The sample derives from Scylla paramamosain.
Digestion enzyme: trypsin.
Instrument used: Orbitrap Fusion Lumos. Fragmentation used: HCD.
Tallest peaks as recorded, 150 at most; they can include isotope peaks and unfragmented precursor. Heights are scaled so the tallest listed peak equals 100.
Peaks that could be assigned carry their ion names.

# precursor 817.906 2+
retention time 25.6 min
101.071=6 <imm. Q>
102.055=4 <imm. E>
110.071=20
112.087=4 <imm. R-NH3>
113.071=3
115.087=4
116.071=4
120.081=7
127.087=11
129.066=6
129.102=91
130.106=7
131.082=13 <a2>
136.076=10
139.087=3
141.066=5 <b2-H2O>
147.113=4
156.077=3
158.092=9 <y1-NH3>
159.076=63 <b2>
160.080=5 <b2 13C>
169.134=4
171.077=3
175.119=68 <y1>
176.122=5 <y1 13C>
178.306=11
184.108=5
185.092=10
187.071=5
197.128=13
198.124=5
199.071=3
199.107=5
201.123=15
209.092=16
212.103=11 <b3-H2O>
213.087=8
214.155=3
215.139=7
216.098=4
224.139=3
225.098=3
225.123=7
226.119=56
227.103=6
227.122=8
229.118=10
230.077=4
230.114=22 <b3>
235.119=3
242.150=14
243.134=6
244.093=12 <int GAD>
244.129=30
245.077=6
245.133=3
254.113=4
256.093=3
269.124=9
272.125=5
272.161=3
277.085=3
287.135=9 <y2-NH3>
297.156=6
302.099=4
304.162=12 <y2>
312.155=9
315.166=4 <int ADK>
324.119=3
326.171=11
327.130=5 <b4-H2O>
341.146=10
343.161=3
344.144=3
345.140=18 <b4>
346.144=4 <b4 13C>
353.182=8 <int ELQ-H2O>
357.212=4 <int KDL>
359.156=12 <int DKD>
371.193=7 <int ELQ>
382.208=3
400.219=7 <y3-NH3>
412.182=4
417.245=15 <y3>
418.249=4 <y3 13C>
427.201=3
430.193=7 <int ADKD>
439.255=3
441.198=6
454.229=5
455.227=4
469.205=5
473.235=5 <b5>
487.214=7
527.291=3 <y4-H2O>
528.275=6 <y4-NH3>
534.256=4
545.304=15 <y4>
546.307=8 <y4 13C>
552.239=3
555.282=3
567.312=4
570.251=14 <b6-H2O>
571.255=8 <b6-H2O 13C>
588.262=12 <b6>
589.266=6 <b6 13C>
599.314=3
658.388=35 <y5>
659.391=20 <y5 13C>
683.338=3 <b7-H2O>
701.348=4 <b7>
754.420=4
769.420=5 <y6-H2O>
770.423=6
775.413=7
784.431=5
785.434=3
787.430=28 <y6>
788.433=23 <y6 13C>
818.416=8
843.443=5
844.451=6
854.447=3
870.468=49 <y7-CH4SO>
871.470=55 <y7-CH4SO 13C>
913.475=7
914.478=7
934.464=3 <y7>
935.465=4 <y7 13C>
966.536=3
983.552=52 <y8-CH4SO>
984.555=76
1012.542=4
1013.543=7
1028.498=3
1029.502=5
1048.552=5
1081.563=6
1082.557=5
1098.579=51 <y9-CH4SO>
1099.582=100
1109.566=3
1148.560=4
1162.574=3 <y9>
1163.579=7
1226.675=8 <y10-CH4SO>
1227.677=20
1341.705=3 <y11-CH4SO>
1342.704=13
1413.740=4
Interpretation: TGADKDLM[Oxidation]ELQLER, probability 99%
Modified residues: oxidation on M8
Elemental formula: C67H115N19O26S
Matched intensity: 46%
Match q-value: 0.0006
Cleavage: one end was not made by the enzyme
Residues the ladder does not order: T1-G2